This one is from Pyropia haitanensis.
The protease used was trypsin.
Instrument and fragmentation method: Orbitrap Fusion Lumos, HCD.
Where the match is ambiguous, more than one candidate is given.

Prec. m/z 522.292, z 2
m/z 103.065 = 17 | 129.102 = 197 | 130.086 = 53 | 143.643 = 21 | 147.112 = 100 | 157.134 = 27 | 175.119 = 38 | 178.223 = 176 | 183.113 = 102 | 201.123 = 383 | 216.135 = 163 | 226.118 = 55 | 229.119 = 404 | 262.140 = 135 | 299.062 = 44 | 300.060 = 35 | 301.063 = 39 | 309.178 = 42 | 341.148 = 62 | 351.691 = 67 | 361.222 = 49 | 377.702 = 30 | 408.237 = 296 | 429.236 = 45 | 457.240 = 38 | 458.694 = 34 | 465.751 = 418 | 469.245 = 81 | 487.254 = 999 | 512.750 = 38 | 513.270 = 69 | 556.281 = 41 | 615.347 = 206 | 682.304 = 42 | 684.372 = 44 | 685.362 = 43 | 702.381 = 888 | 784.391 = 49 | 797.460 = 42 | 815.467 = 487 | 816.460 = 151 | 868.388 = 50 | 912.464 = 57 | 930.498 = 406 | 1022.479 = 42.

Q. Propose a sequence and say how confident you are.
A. LDISKPQDK (very strong)

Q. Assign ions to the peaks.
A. 129.102 -> y1-H2O, 130.086 -> y1-NH3, 147.112 -> y1, 201.123 -> a2, 216.135 -> int SK, 226.118 -> int PQ, 229.119 -> b2, 262.140 -> y2, 341.148 -> int PQD, 351.691 -> y6++, 408.237 -> y7++, 429.236 -> b4, 457.240 -> y8-NH3++, 465.751 -> y8++, 469.245 -> y4-H2O, 487.254 -> y4, 615.347 -> y5, 684.372 -> y6-H2O, 685.362 -> y6-NH3, 702.381 -> y6, 797.460 -> y7-H2O, 815.467 -> y7, 930.498 -> y8

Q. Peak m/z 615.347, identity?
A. m/z 615.347 corresponds to y5, i.e. the last 5 residues (KPQDK), charge 1+.

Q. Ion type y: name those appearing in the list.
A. y1, y2, y4, y5, y6, y7 and y8.

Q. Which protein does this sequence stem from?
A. Uncharacterized protein (I4F81_001533, A0ACC3BLS6, Pyropia yezoensis), residues 839 to 847.

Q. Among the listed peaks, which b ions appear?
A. b2 and b4.